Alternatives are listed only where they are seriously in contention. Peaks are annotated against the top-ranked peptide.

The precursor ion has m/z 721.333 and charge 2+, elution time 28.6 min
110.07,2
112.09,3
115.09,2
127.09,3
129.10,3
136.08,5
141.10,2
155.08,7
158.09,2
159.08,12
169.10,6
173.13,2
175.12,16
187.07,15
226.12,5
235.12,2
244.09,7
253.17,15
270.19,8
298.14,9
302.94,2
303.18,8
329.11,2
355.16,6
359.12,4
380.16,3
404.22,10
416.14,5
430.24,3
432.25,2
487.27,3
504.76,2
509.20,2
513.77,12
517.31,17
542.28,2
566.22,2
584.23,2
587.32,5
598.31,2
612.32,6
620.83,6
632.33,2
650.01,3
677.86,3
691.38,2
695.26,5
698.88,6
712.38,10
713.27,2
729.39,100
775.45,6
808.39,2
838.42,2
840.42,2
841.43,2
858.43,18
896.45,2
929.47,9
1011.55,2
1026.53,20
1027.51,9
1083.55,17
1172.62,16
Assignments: y1 +R at 175.12, y2 +Q at 303.18, y3 +T at 404.22, y4 +I at 517.31, y5 +D at 632.33, y6 +P at 729.39, y7 +E at 858.43, y8 +A at 929.47, y9 +P at 1026.53, y9 2+ at 513.77, y10 +G at 1083.55, y10 2+ at 542.28, b2 +DA at 187.07, b3 +G at 244.09, b4 +D at 359.12, b5 +G at 416.14, b7 +PA at 584.23, b8 +E at 713.27, y1-NH3 at 158.09, y7-H2O at 840.42, y9-H2O 2+ at 504.76, b7-H2O at 566.22, b8-H2O at 695.26, a2 at 159.08, int. GP-CO at 127.09, int. PA-CO at 141.10, int. GP at 155.08, int. PA at 169.10, int. GPA at 226.12, int. PAE at 298.14, int. GPAE at 355.16, Imm-R-NH3 at 112.09
Candidates:
1) DAGDGPAEPDITQR (high)
Mods: none
Intensity explained: 70%
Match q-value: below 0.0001
Taxon: Frankia alni
Measured neutral mass: 1440.651 Da
Residues whose order the peaks leave open: D1-A2

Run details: Source species: Frankia alni ACN14a. The sample: strain: ACN14a. Proteins were subjected to digestion with trypsin. Instrument of acquisition: Q Exactive.